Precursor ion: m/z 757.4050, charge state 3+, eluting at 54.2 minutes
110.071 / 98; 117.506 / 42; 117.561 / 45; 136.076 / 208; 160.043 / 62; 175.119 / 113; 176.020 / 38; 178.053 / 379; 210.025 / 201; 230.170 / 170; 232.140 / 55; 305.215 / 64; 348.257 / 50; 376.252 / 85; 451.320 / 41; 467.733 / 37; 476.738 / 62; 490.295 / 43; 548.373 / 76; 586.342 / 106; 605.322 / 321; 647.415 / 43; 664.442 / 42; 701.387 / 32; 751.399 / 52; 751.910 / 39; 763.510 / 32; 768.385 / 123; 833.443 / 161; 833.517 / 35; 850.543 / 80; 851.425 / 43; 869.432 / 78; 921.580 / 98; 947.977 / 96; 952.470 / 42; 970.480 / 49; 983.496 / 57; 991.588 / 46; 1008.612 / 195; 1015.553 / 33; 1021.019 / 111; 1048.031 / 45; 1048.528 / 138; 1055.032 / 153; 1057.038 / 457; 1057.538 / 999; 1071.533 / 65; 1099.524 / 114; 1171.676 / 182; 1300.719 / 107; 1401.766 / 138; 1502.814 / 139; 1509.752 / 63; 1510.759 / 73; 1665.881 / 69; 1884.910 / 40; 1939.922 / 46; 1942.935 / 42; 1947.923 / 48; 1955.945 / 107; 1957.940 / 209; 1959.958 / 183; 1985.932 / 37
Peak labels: y1 (175.119) | y2 (232.140) | y3 (664.442) | y4 (763.510) | y5 (850.543) | y6 (921.580) | y7 (1008.612) | y8 (1171.676) | y8^2+ (586.342) | y9 (1300.719) | y10 (1401.766) | y10^2+ (701.387) | y11 (1502.814) | y11^2+ (751.910) | y12 (1665.881) | y12^2+ (833.443) | y14^2+ (947.977) | b1 (376.252) | b2 (490.295) | b3 (605.322) | b4 (768.385) | b5 (869.432) | b6 (970.480) | b7 (1099.524) | y3-NH3 (647.415) | y5-NH3 (833.517) | y7-NH3 (991.588) | b5-H2O (851.425) | b6-H2O (952.470) | a1 (348.257) | a7 (1071.533) | parent-H2O^3+ (751.399) | Y immonium (136.076) | tag ion (305.215)
Best match: [+304.2071]-ANDYTTEYSASVK[+304.2071]GR, probability 99%
Calculated monoisotopic mass: 2269.1836 Da; Error: +4.2 ppm; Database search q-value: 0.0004; Observed mass: 2269.193 Da; Stretches of unproven order: none

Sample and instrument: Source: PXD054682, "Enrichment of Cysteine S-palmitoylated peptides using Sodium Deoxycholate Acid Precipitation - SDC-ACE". Species listed for the study: Acyrthosiphon pisum and Mus musculus. Recorded for this sample: material: tissue membrane protein fraction (pooled TMT mix of six tissues); tmt channels: kidney, heart, brain, liver, brown adipose tissue, white adipose tissue (2 replicates each), tissue mixture; extract: SDC-ACE enriched de-palmitoylated peptides; method: TMTpro labelling, high pH RP fractionation, Orbitrap Exploris 480, HCD; fraction: high pH fraction 04. Proteolysis: trypsin. The experiment used HCD for fragmentation.